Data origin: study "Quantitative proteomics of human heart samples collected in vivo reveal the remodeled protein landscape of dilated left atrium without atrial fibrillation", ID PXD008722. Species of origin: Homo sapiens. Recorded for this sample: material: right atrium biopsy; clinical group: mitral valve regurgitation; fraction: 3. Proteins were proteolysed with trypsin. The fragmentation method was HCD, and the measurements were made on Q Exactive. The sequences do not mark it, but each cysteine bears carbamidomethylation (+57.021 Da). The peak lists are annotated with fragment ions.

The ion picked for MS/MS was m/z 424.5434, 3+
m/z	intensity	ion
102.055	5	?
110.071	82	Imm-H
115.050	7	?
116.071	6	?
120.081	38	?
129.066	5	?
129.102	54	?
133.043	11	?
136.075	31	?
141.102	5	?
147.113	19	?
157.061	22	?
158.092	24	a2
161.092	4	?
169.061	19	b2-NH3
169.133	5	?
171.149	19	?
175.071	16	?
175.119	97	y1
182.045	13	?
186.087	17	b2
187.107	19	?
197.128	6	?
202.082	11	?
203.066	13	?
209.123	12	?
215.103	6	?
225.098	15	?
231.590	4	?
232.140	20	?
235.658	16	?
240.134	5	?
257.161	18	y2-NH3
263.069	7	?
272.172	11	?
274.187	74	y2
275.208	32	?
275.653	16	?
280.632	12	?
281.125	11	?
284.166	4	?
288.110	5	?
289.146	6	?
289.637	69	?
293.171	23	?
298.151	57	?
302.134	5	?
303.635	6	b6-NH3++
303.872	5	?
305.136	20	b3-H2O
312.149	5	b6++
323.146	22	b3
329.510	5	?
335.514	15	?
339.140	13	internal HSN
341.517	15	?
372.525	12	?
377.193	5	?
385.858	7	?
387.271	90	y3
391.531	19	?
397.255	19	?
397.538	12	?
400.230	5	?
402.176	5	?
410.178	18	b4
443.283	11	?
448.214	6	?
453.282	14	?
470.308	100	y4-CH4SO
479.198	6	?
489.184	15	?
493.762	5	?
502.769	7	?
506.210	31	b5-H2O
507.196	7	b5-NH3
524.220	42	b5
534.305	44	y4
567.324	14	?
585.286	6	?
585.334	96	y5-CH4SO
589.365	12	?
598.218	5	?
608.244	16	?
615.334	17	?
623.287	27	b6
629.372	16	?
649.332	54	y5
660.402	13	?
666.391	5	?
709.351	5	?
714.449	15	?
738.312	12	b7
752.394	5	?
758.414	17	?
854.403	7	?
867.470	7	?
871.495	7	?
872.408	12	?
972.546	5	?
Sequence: GQHSNVDM(+15.99)LVR
How sure: 99%
Modifications: oxidation on M8; Calculated monoisotopic mass: 1270.6088 Da; Mass error: -0.4 ppm; Cleavages seen: 9 of 10; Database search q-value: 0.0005; Species: Homo sapiens
Another precursor seems to contribute: INATLETKQPR/3 at m/z 424.24, with 272.17 is y2 | 400.23 is y3 | 629.37 is y5 | 758.41 is y6 | 871.50 is y7 | 972.55 is y8